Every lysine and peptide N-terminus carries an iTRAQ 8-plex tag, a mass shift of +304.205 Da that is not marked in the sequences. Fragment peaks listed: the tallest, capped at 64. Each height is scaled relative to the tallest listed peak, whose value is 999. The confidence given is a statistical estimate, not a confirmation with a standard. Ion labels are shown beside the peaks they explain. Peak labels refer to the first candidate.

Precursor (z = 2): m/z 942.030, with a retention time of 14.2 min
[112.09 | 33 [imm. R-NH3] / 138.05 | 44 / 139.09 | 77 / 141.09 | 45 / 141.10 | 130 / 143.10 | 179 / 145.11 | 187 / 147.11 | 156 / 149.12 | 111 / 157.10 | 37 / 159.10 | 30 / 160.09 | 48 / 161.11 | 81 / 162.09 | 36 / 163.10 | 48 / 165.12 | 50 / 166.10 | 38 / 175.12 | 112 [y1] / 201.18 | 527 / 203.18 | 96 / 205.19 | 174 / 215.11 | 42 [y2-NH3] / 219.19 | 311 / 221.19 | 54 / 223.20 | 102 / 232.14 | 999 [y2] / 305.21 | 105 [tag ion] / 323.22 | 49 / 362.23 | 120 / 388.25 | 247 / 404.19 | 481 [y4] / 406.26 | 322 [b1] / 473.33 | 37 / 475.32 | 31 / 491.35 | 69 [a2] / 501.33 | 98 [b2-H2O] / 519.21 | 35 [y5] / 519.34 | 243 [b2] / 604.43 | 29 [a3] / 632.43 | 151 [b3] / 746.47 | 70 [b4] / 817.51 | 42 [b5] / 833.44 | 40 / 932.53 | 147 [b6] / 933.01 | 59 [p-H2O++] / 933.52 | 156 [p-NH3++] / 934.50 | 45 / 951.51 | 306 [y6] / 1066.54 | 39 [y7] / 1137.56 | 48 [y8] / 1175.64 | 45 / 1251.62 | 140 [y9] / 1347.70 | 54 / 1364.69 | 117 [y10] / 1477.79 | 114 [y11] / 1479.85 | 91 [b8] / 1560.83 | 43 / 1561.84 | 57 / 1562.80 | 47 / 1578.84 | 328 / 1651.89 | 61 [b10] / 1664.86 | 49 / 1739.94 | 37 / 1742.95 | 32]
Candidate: TIINADKDGDGR
Estimated confidence: 0.99
Alternatives: none in contention
Mods: only the fixed ones; Elemental formula: C65[13C]14H135N23[15N]2O27; Matched intensity: 52%; Bonds covered: 10 of 11; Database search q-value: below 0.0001; Taxon: Acanthochromis polyacanthus; Observed mass: 1882.045 Da; Order not fixed by the main ion series: G9-D10

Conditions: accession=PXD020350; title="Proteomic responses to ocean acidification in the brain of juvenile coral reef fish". Species sampled: Acanthochromis polyacanthus. The proteins underwent trypsin digestion. Acquisition was done on Q Exactive HF.